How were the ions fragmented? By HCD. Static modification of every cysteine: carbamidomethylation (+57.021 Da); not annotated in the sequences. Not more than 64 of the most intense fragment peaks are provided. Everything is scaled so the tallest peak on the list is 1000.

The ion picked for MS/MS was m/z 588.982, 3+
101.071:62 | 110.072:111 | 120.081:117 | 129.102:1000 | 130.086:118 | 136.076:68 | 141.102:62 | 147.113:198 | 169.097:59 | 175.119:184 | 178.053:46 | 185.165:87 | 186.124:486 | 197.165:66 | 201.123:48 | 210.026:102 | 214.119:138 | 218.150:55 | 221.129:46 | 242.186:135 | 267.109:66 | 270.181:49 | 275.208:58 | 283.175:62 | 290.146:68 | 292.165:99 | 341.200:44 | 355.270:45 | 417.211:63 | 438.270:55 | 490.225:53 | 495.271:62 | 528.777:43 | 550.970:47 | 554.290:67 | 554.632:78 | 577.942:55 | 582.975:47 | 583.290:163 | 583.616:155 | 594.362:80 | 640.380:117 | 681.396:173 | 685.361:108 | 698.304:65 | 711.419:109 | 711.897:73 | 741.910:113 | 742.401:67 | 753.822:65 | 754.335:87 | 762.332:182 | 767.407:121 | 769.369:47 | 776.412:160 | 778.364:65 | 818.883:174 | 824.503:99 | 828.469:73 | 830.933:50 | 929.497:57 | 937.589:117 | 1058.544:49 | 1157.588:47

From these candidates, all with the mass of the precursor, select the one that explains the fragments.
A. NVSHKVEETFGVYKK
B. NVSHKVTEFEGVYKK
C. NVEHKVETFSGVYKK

NVEHKVETFSGVYKK, option C. Matched b and y ions: 6 for A, 6 for B and 12 for C.

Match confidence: confident, 99%
Fragment ions: 110.072: immonium H, 120.081: immonium F, 129.102: y1-H2O+, 130.086: y1-NH3+, 136.076: immonium Y, 147.113: y1+, 186.124: a2+, 214.119: b2+, 275.208: y2+, 341.200: y6++, 438.270: y3+, 550.970: y14+++, 582.975: precursor-H2O+++, 594.362: y5+, 681.396: y6+, 711.897: y12++, 767.407: y13-H2O++, 776.412: y13++, 828.469: y7+, 929.497: y8+, 1058.544: y9+